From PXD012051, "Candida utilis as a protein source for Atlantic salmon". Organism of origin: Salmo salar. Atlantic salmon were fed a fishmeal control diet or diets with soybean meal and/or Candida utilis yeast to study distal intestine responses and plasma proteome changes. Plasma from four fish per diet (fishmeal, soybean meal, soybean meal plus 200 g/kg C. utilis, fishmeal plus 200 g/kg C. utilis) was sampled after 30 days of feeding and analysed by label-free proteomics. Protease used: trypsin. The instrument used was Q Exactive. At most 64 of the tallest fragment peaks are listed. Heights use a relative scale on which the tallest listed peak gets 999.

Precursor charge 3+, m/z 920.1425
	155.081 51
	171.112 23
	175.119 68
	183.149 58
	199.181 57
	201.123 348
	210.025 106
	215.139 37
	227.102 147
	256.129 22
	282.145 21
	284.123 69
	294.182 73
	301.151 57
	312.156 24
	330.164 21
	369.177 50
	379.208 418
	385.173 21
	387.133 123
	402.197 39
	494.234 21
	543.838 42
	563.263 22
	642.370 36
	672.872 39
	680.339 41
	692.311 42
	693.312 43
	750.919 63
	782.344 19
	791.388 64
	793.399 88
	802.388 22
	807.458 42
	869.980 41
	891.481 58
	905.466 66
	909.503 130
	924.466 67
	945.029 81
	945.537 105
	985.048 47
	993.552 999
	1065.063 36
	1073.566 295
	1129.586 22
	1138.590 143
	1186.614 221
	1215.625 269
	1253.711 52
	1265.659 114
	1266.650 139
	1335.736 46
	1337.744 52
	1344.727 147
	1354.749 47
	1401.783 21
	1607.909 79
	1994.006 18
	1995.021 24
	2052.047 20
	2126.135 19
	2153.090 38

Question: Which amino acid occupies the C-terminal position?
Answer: Arginine (R)

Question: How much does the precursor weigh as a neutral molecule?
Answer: It comes to 2757.406 Da, via (m/z − 1.00728) × 3.

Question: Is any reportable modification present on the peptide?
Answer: Yes - carbamidomethylation on C7.

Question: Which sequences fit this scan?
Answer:
- DITGPEC[+57.0215]PAGFIRPPLIMLSVDGFR [near certain]

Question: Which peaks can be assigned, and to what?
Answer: y1 at 175.119; y3 at 379.208; y4 at 494.234; y6 at 680.339; y8 at 924.466; y12 at 1344.727; y12++ at 672.872; y13++ at 750.919; y14++ at 807.458; y16++ at 909.503; y17++ at 945.029; y18++ at 993.552; y19++ at 1073.566; y21++ at 1186.614; y23++ at 1265.659; b3 at 330.164; y18-NH3++ at 985.048; y19-NH3++ at 1065.063; y20-NH3++ at 1129.586; b3-H2O at 312.156; b4-H2O at 369.177; a2 at 201.123; int GP at 155.081; int IT at 215.139; int PE at 227.102; int TGP at 256.129; int GPE at 284.123; int TGPE at 385.173; int PEC[+57.0215] at 387.133; int PAGFIR at 642.370; y17++ M+1 at 945.537

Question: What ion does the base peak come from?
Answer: m/z 993.552, ion y18++, the last 18 residues (PAGFIRPPLIMLSVDGFR), charge 2+.

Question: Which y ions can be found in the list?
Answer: y1, y3, y4, y6, y8, y12, y13, y14, y16, y17, y18, y19, y21 and y23.

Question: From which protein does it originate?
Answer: Ectonucleotide pyrophosphatase/phosphodiesterase family member 2 isoform X1 (LOC100380685, A0A1S3M2P8), residues 147 to 171.

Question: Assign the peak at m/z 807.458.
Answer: m/z 807.458 is assigned as y14++, that is, the last 14 residues (IRPPLIMLSVDGFR), charge 2+.